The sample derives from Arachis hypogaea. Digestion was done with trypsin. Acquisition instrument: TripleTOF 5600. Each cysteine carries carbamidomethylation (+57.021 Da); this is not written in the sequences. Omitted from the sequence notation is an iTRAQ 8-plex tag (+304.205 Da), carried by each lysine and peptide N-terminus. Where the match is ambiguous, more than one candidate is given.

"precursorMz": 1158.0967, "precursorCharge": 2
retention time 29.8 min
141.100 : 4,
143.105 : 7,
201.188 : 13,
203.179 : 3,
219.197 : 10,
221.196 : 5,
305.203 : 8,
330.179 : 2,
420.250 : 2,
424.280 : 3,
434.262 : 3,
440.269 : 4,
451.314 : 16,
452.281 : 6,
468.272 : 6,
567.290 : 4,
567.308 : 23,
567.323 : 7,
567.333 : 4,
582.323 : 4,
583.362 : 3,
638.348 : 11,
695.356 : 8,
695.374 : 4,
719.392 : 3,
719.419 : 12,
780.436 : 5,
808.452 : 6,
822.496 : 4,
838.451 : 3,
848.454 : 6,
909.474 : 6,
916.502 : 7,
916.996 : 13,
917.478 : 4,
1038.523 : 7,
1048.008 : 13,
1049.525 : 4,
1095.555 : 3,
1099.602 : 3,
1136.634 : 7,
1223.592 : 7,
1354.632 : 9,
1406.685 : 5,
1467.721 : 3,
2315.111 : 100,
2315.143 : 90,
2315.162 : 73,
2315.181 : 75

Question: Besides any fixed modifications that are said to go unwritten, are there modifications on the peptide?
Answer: No.

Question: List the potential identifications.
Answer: FDAGLTEGQMIEHMK (confidence 99%)

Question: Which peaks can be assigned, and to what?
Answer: 2315.181 precursor, 567.308 b2, 451.314 y1, 719.419 y3, 638.348 b3, 1354.632 b10, 695.356 y9-17^2, 1038.523 b7, 1223.592 b9, 848.454 y4, 909.474 b6, 808.452 b5, 452.281 b1, 1406.685 y9, 695.374 b4, 424.280 a1, 1095.555 b8, 1467.721 b11

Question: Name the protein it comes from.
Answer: Glycine cleavage system P protein (Ahy_B06g085827, A0A444YVR3), residues 128 to 142.

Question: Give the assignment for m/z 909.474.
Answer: The signal at m/z 909.474 corresponds to b6, namely the first 6 residues (FDAGLT), charge 1+.